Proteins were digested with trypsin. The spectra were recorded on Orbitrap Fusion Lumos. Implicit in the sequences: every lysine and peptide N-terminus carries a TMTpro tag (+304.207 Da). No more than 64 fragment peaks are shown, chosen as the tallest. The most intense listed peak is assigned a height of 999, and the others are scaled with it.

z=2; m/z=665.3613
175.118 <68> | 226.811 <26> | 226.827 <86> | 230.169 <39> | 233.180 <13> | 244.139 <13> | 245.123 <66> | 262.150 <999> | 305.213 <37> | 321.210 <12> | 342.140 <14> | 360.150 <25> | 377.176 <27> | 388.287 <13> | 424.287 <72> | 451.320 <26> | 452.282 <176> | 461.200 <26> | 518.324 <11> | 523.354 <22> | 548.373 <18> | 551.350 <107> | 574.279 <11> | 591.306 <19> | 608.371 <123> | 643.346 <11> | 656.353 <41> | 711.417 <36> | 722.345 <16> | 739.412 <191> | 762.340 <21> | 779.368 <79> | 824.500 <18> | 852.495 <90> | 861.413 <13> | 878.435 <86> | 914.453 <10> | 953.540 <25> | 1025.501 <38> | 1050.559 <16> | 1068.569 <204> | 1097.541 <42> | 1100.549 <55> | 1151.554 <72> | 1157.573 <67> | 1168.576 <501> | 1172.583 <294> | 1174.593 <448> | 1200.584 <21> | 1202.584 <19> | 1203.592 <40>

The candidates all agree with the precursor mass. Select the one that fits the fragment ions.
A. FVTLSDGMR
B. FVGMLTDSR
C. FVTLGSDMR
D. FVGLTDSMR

Result: B, FVGMLTDSR. Per candidate, the matched b and y ions number 5 for A, 14 for B, 5 for C and 7 for D.

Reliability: 0.99
Matched peaks: 262.150 (y2); 1068.569 (b7); 739.412 (b4); 452.282 (b1); 608.371 (b3); 551.350 (b2); 852.495 (b5); 878.435 (y8); 779.368 (y7); 424.287 (a1); 175.118 (y1); 245.123 (y2-NH3); 656.353 (p-H2O++); 305.213 (intact tag); 711.417 (a4); 377.176 (y3); 461.200 (y4-NH3); 953.540 (b6); 360.150 (y3-NH3); 523.354 (a2); 762.340 (y7-NH3); 591.306 (y5); 824.500 (a5); 722.345 (y6); 1050.559 (b7-H2O); 244.139 (y2-H2O); 861.413 (y8-NH3); 574.279 (y5-NH3)